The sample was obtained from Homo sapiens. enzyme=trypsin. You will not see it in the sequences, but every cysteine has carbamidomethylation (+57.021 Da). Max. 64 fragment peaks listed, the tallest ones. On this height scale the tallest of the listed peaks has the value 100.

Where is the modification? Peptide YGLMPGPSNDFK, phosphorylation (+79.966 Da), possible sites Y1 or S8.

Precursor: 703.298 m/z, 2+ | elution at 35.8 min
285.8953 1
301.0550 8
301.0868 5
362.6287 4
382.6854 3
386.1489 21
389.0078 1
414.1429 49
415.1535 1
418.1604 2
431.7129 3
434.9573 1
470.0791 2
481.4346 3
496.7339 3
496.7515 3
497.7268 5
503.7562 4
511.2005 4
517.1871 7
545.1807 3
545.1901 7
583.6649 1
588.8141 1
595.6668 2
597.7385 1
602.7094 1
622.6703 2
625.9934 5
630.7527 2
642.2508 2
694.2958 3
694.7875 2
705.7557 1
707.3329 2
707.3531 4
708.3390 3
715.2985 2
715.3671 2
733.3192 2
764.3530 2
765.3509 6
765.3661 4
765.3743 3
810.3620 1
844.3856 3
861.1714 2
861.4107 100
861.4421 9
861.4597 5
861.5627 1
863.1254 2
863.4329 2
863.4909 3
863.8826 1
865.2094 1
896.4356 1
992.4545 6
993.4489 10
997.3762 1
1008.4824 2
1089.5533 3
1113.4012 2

Judged by b2+ at 301.0550, b3+ at 414.1429 and y8+ at 861.4107, the fit is to Y1 and not to S8. The modification is placed on Y1, which gives Y(ph)GLMPGPSNDFK.

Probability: 99%
Peak labels: 707.33 (y6+), 764.35 (y7+), 382.69 (y7++), 861.41 (y8+), 992.45 (y9+), 496.73 (y9++), 301.06 (b2+), 414.14 (b3+), 545.18 (b4+), 997.38 (b9+), 844.39 (y8-NH3+), 386.15 (a3+), 517.19 (a4+), 694.30 (prec-H2O++), 694.79 (prec-NH3++)